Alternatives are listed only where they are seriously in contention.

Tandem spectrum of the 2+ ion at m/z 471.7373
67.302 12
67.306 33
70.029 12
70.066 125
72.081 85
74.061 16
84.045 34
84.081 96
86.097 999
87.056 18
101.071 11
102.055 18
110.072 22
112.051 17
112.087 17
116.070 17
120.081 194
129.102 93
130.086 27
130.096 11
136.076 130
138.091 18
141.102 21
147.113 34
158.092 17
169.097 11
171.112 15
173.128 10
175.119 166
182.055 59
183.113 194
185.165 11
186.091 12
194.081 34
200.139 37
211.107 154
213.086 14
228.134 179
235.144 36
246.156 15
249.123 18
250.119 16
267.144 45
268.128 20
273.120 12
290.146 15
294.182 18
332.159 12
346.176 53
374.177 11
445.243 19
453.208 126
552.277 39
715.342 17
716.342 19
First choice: LNYVYDR
Reliability: very strong, 99%
PTMs: none; Monoisotopic mass: 941.4607 Da; Error: -0.7 ppm; Bond coverage: 5 of 6; Source protein: Aminotransferase (BG04_3606, A0A0B6ALA0); Position in protein: 296-302; Measured neutral mass: 941.460 Da
Ion assignments: 72.081 -> immonium V | 86.097 -> immonium L/I | 87.056 -> immonium N | 112.087 -> immonium R-NH3 | 136.076 -> immonium Y | 158.092 -> y1-NH3 | 175.119 -> y1 | 200.139 -> a2 | 211.107 -> b2-NH3 | 228.134 -> b2 | 268.128 -> y4-NH3 2+ | 273.120 -> y2-NH3 | 290.146 -> y2 | 453.208 -> y3 | 552.277 -> y4 | 715.342 -> y5

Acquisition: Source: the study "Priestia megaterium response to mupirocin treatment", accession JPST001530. The material is from Priestia megaterium NBRC 15308 = ATCC 14581. Sample details: strain: NBRC 15308 (ATCC 14581). Digestion of the proteins employed trypsin. Acquired on Q Exactive.